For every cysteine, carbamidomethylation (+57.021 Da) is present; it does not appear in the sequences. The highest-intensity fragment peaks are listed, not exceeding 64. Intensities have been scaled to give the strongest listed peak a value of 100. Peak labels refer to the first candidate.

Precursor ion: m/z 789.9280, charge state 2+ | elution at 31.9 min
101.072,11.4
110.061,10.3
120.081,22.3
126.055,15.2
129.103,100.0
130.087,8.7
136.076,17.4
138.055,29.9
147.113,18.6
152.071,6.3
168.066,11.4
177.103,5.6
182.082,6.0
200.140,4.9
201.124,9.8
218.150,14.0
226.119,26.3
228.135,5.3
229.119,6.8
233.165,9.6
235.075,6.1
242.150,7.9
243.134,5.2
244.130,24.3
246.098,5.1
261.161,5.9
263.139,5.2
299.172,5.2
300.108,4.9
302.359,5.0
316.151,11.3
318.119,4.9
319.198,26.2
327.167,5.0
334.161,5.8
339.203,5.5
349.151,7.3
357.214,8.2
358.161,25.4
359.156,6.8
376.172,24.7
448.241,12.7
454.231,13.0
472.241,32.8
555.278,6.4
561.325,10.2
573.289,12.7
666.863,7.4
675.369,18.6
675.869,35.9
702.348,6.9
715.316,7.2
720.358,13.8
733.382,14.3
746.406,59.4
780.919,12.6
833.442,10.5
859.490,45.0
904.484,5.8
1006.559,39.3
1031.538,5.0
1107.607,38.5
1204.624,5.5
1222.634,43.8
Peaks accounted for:
ion	m/z
y1 +K	147.11
y2 +A	218.15
y3 +T	319.20
y4 +E	448.24
y5 +L	561.33
y6 +N	675.37
y7 +A	746.41
y8 +I	859.49
y9 +F	1006.56
y10 +T	1107.61
y11 +D	1222.63
y12 2+ +K	675.87
y13 2+ +D	733.38
b2 +LD	229.12
b3 +K	357.21
b4 +D	472.24
b5 +T	573.29
b6 +F	720.36
b7 +I	833.44
b8 +A	904.48
y1-H2O	129.10
y1-NH3	130.09
y2-H2O	200.14
y11-H2O	1204.62
y12-H2O 2+	666.86
b3-H2O	339.20
b4-H2O	454.23
b5-H2O	555.28
b6-H2O	702.35
a2	201.12
precursor-H2O 2+	780.92
int(NL)	228.14
int(FI-CO)	233.17
int(LE)	243.13
int(DK)	244.13
int(FI)	261.16
int(IAN)	299.17
int(DKD)	359.16
imm(F)	120.08
Candidate sequences:
1. LDKDTFIANLETAK: 0.99
Mods: none; Calculated monoisotopic mass: 1577.8301 Da; Precursor mass error: +7.2 ppm; Matched intensity: 73%; Bond coverage: 13 of 13; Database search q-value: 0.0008; Source protein: Efflux RND transporter periplasmic adaptor subunit (JBK99_13070, A0A2S8CCW8); Protein positions: 81-94; Measured neutral mass: 1577.841 Da

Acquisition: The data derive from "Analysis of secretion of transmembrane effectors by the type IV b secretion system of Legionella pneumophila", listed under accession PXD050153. Source species: Legionella pneumophila. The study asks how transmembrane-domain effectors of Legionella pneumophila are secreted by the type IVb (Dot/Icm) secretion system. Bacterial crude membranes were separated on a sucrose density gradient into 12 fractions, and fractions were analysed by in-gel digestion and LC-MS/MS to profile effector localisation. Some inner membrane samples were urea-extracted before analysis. The digestion used trypsin. Note that the data were acquired on Q Exactive with HCD fragmentation.